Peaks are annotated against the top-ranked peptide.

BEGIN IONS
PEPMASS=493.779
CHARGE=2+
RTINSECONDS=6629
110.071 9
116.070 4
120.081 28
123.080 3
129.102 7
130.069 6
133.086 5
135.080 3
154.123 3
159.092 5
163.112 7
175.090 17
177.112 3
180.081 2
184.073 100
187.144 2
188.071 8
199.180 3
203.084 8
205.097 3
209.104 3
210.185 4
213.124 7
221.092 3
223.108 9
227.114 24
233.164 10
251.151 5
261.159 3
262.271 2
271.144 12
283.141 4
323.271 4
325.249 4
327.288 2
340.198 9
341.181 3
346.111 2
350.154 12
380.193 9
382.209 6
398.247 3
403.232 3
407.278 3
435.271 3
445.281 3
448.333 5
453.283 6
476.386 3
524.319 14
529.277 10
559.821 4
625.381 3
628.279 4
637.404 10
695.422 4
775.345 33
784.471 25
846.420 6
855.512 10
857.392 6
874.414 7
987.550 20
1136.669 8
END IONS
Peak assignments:
- 227.114: y2 +HA
- 340.198: y3 +I
- 453.283: y4 +I
- 524.319: y5 +A
- 637.404: y6 +L
- 784.471: y7 +F
- 855.512: y8 +A
- 203.084: b2 +MA
- 350.154: b3 +F
- 209.104: y2-H2O
- 435.271: y4-H2O
- 175.090: a2
- 403.232: internal AFLA
- 445.281: internal FLAI
- 110.071: Imm-H
- 120.081: Imm-F
Sequence: MAFLAIIHA, 99%
Chemical formula: C47H75N11O10S; Intensity explained: 33%; Backbone bonds with an ion: 7 of 8; Source protein: Nesprin-2 (SYNE2, Q8WXH0); Position in protein: 214-222; Order taken from the database: H8-A9

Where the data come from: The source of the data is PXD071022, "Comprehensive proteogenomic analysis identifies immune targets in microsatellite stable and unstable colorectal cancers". The biological material was derived from Homo sapiens. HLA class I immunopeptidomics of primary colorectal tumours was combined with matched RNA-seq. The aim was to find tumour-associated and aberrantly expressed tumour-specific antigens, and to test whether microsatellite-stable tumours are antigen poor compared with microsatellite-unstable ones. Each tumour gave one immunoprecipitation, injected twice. Sample details: material: primary tumor tissue (colon); clinical group: colorectal adenocarcinoma; extract: HLA class I peptides (W6/32 immunoprecipitation). Keep in mind that nobody digested this sample with a protease before measuring it. For these measurements the instrument was Orbitrap Ascend.